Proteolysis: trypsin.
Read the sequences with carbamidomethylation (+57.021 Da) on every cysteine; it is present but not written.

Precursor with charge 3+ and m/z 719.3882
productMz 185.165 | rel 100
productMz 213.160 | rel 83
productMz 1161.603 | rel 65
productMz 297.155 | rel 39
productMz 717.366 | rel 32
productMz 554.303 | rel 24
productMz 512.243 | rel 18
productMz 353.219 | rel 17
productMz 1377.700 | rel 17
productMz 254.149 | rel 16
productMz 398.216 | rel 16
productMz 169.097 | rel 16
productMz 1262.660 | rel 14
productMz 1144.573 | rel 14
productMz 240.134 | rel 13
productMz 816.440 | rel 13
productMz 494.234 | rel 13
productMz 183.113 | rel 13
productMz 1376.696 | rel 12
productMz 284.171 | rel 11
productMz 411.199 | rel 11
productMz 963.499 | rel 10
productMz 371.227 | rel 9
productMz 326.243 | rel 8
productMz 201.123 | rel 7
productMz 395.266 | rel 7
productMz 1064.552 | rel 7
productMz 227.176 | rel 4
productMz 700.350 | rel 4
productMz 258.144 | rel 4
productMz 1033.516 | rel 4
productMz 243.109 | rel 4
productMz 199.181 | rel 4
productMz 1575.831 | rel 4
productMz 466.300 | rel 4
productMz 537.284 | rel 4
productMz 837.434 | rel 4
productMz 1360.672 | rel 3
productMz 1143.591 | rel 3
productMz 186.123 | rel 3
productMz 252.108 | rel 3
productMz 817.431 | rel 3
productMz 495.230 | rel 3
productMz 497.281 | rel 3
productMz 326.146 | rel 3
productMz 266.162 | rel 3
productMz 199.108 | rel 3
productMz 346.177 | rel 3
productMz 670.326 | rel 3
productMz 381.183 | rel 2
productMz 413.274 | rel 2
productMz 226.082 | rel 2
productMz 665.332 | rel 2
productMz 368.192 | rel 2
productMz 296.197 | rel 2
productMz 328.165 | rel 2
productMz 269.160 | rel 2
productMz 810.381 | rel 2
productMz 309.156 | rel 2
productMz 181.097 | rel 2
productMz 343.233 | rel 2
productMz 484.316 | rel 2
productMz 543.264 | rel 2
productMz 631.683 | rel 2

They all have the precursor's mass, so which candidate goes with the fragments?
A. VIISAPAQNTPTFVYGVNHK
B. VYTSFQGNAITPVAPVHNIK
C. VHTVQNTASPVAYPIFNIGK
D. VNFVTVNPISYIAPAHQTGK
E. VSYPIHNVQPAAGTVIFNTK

Answer: A
A count of matched b and y ions gives 15 for A, 0 for B, 0 for C, 0 for D and 0 for E.

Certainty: very high, 99%
Identified fragments: internal AP = 169.097, internal TP-H2O = 181.097, internal IS-H2O = 183.113, a_2+ = 185.165, internal TP = 199.108, internal II-CO = 199.181, internal IS = 201.123, b_2+ = 213.160, internal II = 227.176, internal APA = 240.134, internal QN = 243.109, internal NH = 252.108, y_2-H2O+ = 266.162, y_2+ = 284.171, internal PAQ = 297.155, b_3+ = 326.243, internal PTF-H2O = 328.165, internal PTF = 346.177, internal APAQ = 368.192, y_3-NH3+ = 381.183, b_4-H2O+ = 395.266, y_3+ = 398.216, internal PAQN = 411.199, b_4+ = 413.274, b_5-H2O+ = 466.300, b_5+ = 484.316, y_4+ = 497.281, internal PAQNT = 512.243, y_5-NH3+ = 537.284, y_5+ = 554.303, internal PTFVYG = 665.332, y_6-NH3+ = 700.350, y_6+ = 717.366, y_7+ = 816.440, y_8+ = 963.499, y_9+ = 1064.552, y_10-H2O+ = 1143.591, y_10-NH3+ = 1144.573, y_10+ = 1161.603, y_11+ = 1262.660, y_12+ = 1376.696, y_12+ iso1 = 1377.700